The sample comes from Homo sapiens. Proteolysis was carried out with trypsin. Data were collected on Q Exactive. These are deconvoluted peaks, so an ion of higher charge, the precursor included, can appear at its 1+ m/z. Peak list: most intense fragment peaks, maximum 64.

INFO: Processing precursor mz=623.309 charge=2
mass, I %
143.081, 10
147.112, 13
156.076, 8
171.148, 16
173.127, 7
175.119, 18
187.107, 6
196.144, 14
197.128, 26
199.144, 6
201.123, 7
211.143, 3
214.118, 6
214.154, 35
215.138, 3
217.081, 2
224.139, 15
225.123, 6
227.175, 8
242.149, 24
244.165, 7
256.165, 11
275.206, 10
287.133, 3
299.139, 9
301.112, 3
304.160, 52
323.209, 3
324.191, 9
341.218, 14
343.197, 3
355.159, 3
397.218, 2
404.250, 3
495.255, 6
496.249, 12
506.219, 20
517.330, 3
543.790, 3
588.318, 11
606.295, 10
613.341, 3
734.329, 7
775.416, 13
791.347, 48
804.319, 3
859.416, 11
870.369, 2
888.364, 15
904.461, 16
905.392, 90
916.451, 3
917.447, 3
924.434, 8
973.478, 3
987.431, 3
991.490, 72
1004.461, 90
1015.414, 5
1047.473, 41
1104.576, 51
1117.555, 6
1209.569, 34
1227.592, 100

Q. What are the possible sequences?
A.
1. QLVNGEVSDER: 0.99

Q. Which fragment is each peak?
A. y_1 (175.119), int. VS (187.107), int. VN (214.118), a_2 (214.154), b_2-H2O (224.139), b_2-NH3 (225.123), b_2 (242.149), y_2-NH3 (287.133), int. NGE (301.112), y_2 (304.160), b_3-H2O (323.209), b_3-NH3 (324.191), b_3 (341.218), b_5-NH3 (495.255), y_4 (506.219), y_6 (734.329), y_7 (791.347), y_8-NH3 (888.364), y_8 (905.392), b_9-H2O (924.434), y_9-NH3 (987.431), y_9 (1004.461)

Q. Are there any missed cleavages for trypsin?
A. Zero.

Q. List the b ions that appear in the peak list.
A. b2 and b3.

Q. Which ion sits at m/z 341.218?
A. Ion b_3 is the peak at m/z 341.218: the first 3 residues (QLV), charge 1+.